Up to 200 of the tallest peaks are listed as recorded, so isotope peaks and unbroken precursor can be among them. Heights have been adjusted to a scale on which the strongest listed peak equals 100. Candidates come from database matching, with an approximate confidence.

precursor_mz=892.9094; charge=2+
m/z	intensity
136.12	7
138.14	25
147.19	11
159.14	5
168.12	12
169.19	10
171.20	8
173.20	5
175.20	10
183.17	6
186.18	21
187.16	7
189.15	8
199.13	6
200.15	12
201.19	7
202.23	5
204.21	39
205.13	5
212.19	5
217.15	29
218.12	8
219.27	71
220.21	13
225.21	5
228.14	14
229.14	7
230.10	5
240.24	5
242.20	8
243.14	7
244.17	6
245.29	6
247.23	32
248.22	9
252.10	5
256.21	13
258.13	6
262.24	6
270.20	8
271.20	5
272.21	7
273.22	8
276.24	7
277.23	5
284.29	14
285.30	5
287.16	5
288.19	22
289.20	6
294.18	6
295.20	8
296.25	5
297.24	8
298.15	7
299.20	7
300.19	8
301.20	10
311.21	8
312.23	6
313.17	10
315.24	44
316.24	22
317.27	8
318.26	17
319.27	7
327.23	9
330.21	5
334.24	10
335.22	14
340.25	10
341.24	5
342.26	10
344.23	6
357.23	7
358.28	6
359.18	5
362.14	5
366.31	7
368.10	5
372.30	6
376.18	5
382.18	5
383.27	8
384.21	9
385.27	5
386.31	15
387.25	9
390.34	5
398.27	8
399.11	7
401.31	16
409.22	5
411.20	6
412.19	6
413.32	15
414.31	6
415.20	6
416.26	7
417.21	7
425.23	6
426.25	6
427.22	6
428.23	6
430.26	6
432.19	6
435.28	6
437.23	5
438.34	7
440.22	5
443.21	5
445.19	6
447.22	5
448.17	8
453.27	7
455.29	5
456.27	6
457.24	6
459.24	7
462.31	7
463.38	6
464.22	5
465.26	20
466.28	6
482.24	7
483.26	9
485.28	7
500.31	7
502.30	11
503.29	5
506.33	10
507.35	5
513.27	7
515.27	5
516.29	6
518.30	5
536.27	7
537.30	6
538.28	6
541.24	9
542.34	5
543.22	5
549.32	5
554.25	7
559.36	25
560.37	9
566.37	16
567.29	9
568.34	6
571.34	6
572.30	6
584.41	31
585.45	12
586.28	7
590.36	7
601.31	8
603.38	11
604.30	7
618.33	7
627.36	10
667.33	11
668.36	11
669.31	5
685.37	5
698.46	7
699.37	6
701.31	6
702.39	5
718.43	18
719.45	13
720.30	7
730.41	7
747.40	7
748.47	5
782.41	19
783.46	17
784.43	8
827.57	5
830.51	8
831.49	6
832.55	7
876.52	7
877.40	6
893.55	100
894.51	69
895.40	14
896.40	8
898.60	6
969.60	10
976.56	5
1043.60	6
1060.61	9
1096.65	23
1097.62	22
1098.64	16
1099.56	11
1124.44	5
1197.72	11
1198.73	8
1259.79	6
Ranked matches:
- FVSEAQNNIDTTM[Oxidation]NGK - 99%
Modifications: oxidation on M13; Theoretical neutral mass: 1783.8047 Da; Precursor error: -0.2 ppm; Share of listed intensity explained: 17%; Bonds covered: 9 of 15; From protein: Motile sperm domain-containing protein 2 (409739, A0A7M7TEZ2); Position in protein: 238-253; Observed mass: 1783.804 Da; Stretches of unproven order: F1-V2, E4-I9
Labelled peaks:
y(1) 147.19
y(2)-H2O 186.18
y(2) 204.21
a(2) 219.27
b(2) 247.23
y(3)-H2O 300.19
y(3)-NH3 301.20
y(3) 318.26
b(3) 334.24
a(4) 435.28
b(4)-H2O 445.19
y(4)-H2O 447.22
y(4) 465.26
y(4)+i 466.28
a(5) 506.33
b(5)-H2O 516.29
y(5)-NH3 549.32
y(5) 566.37
y(6) 667.33
y(7) 782.41

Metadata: The biological source of the sample is Apis mellifera. Recorded for this sample: material: hemocytes; extract: cell-surface tryptic shaving peptides. The peptides come from proteins digested with trypsin. Setup: Orbitrap Exploris 240, HCD. Fragment tolerance: 0.5 m/z.